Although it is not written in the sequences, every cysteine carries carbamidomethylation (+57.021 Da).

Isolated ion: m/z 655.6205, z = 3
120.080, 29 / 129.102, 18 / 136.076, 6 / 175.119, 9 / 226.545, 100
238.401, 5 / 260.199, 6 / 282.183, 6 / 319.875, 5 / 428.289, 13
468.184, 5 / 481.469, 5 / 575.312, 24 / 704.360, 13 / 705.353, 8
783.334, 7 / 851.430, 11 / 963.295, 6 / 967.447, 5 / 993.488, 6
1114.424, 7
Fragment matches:
120.080	imm(F)
575.312	y5+
704.360	y6+
851.430	y7+
175.119	y1+
1114.424	b10+
783.334	b7+
468.184	b4+
Likeliest peptide: NSHESVEESDFESAIER
Estimated confidence: 90%
Chemical formula: C80H121N23O35
Calculated monoisotopic mass: 1963.8395 Da
Precursor mass error: +0.1 ppm
Share of listed intensity explained: 36%
Bond coverage: 6 of 16
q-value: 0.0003
Source protein: AAA+ ATPase domain-containing protein (FOMPIDRAFT_1022122, S8EIB8)
Protein positions: 531-547
Neutral mass: 1963.840 Da
Order not shown by the fragments: N1-E4, S5-E7, E8-D10, S13-E16

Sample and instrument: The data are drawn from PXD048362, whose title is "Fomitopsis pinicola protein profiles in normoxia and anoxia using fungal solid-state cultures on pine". organism=Fomitopsis pinicola. The digesting enzyme was trypsin. For these measurements the instrument was Orbitrap Exploris 480.